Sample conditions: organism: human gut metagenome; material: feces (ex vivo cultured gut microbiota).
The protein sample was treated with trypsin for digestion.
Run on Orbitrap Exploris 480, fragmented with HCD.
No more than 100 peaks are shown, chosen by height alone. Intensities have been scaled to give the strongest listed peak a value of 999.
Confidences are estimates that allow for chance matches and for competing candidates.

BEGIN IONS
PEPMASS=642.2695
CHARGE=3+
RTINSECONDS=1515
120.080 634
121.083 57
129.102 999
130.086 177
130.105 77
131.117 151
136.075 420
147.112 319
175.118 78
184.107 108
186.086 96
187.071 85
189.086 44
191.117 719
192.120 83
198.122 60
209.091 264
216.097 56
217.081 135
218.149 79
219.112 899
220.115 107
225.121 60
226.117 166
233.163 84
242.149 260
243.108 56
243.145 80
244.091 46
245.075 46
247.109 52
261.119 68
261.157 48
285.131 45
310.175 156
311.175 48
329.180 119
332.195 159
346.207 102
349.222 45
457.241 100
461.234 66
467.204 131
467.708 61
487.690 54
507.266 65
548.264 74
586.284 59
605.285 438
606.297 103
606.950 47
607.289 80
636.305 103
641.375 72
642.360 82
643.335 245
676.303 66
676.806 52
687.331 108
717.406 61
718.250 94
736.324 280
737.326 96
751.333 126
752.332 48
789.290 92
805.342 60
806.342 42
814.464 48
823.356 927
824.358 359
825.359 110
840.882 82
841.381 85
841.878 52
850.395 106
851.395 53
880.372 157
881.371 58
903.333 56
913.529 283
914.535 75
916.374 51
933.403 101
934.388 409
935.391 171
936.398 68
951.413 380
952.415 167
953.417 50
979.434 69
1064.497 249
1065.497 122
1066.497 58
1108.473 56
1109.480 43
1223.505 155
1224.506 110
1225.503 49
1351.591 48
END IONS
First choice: FHSDC[Carbamidomethyl]AANAAEDEFNAR, high
Error: +3.2 ppm | Matched intensity: 21% | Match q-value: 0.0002 | Precursor neutral mass: 1923.787 Da | Order taken from the database: F1-H2, S3-A6, F14-A16
Peak identities:
  120.080 immonium F
  121.083 immonium F 13C
  175.118 y1
  285.131 b2
  467.204 y8-18^2
  467.708 y8-18^2 13C
  487.690 b9^2
  507.266 y4
  636.305 y5
  718.250 b6
  751.333 y6
  752.332 y6 13C
  789.290 b7
  880.372 y7
  881.371 y7 13C
  903.333 b8
  933.403 y8-18
  934.388 y8-17
  935.391 y8-17 13C
  936.398 y8-17 13C2
  951.413 y8
  952.415 y8 13C
  953.417 y8 13C2